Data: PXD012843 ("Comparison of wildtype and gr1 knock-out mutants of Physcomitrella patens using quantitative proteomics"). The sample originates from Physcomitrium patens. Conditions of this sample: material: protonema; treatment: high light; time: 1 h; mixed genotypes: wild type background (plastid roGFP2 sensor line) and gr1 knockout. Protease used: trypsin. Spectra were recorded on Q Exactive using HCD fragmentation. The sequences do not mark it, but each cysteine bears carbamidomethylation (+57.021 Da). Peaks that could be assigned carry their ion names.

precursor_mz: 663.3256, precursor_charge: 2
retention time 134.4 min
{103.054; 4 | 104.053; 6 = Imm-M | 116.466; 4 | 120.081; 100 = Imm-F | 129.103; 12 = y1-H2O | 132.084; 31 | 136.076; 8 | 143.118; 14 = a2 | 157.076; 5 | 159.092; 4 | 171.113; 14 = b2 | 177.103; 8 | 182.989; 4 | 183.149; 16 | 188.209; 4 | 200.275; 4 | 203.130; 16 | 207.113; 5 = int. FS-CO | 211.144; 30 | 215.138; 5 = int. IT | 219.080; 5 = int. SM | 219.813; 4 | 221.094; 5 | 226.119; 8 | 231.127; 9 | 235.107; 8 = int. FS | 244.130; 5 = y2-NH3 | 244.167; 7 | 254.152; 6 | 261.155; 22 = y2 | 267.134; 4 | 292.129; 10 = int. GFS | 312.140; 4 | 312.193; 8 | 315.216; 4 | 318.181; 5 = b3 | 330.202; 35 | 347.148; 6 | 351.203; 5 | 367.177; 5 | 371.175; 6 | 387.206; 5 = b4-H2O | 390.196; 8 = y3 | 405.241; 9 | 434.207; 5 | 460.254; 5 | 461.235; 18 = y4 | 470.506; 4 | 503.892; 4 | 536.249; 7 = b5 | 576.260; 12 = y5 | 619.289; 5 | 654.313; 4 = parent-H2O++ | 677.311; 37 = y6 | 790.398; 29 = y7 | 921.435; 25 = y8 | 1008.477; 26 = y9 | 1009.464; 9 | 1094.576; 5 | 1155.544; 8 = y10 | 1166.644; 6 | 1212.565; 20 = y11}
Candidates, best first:
1. IGFSMITDAENK - 99%
Chemical formula: C57H92N14O20S | Theoretical neutral mass: 1324.6333 Da | Precursor mass error: +2.5 ppm | Intensity explained: 57% | Cleavages seen: 10 of 11 | Residues whose order the peaks leave open: N11-K12